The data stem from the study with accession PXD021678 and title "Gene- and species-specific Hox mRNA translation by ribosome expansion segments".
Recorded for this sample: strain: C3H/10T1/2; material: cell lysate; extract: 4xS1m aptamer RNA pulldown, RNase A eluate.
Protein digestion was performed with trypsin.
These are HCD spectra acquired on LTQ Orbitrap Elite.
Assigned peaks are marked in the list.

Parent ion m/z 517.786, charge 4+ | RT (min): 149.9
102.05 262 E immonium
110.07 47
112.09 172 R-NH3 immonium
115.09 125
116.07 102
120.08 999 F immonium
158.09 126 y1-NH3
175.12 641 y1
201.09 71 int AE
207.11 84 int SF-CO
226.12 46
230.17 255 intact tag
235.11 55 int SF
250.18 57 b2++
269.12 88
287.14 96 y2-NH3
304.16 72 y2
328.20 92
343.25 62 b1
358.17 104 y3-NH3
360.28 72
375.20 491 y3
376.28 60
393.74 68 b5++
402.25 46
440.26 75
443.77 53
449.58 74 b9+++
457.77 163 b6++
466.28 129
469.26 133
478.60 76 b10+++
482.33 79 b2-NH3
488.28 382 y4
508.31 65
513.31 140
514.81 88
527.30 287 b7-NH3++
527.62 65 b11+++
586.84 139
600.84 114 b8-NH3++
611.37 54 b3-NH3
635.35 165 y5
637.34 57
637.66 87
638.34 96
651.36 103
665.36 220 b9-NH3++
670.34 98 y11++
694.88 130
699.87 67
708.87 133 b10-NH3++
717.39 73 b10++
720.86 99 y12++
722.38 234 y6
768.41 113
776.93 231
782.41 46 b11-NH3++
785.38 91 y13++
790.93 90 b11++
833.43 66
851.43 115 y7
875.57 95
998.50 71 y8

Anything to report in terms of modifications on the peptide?
Yep: a TMT 6/10/11-plex tag on the N-terminus.

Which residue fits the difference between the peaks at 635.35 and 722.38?
The spacing of 87.03 matches serine (S), whose residue mass is 87.03.

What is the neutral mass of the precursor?
2067.115 Da [(m/z − 1.00728) × 4].

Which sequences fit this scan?
1. [TMT6plex]-LRETGQRFESFLAER: very strong, 99%

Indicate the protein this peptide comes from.
Putative helicase MOV-10 (Mov10, P23249), residues 10 to 24.